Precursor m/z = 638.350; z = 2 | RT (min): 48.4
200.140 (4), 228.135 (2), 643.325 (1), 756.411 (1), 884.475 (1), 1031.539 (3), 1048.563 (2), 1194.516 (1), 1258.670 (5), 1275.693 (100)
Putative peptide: NIFQIQRSGGR
How sure: toss-up
Could also be: nothing close
Fragment annotation: 1048.56 is y9; 228.14 is b2; 643.33 is y6-NH3; 756.41 is y7-NH3; 884.48 is y8-NH3; 1031.54 is y9-NH3; 200.14 is a2; 1275.69 is parent

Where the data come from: Sampled organism(s): Homo sapiens. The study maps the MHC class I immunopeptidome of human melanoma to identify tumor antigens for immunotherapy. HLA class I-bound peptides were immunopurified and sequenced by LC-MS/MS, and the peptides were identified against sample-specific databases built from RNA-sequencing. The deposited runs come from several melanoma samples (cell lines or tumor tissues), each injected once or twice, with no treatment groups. Sample conditions: extract: MHC class I immunoprecipitated peptides. Enzyme: none (no digestion step). The instrument used was orbitrap.